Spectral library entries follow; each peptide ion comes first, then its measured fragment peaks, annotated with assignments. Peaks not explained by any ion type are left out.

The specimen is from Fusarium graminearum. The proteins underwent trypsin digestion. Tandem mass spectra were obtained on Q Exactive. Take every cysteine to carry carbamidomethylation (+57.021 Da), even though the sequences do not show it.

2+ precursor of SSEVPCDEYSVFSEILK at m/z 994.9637
<peaks>
147.0771;0.05 (a2)
147.1133;0.02 (y1)
157.0613;0.19 (b2-H2O)
175.0717;0.11 (b2)
199.0714;0.08 (SE-H2O internal)
201.1239;0.05 (EV-CO internal)
217.0824;0.02 (SE internal)
229.1186;0.05 (EV internal)
260.1983;0.10 (y2)
286.1040;0.73 (b3-H2O)
304.1147;0.62 (b3)
316.1487;0.02 (SEV internal)
364.1522;0.03 (FSE internal)
373.1190;0.17 (PCD internal)
373.2837;0.05 (y3)
375.1877;0.09 (a4)
385.1729;0.06 (b4-H2O)
403.1837;0.07 (b4)
405.1079;0.03 (CDE internal)
502.1624;0.22 (PCDE internal)
502.3269;0.03 (y4)
589.3594;0.11 (y5)
665.2254;0.13 (PCDEY internal)
736.4283;0.20 (y6)
752.2565;0.03 (PCDEYS internal)
784.8693;0.03 (y13-H2O 2+)
785.3685;0.04 (y13-NH3 2+)
793.8768;0.55 (y13 2+)
835.4927;0.07 (y7)
922.5253;0.23 (y8)
1067.4026;0.04 (b9)
1085.5977;0.16 (y9)
1214.6440;0.09 (y10)
1329.6509;0.14 (y11)
1489.6926;0.11 (y12)
1568.7352;0.05 (y13-H2O)
1586.7484;1.00 (y13)
</peaks>
Certainty: secure

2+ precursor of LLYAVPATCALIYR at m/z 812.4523
<peaks>
136.0760;0.11 (Y immonium)
141.1021;0.01 (PA-CO internal)
169.0976;0.02 (PA internal)
171.1131;0.01 (AV internal)
175.1193;0.02 (y1)
199.1812;0.06 (a2)
207.1133;0.03 (YA-CO internal)
227.1760;0.11 (b2)
235.1080;0.09 (YA internal)
249.1600;0.02 (LY-CO internal)
277.1555;0.03 (LY internal)
334.1768;0.08 (YAV internal)
348.1928;0.10 (LYA internal)
390.2395;0.14 (b3)
433.2809;0.03 (a4)
446.2055;0.02 (TCAL internal)
447.2615;0.06 (LYAV internal)
461.2762;0.10 (b4)
501.2120;0.02 (PATCA internal)
523.7791;0.02 (y9-H2O 2+)
524.2742;0.03 (y9-NH3 2+)
532.3489;0.02 (a5)
532.7832;0.07 (y9 2+)
560.3447;0.02 (b5)
564.3519;0.02 (y4)
614.2990;0.03 (PATCAL internal)
795.4233;0.02 (y6)
896.4738;0.04 (y7)
967.4987;0.04 (y8)
1047.5344;0.02 (y9-NH3)
1064.5593;1.00 (y9)
1163.6240;0.08 (y10)
1234.6732;0.06 (y11)
</peaks>
Certainty: secure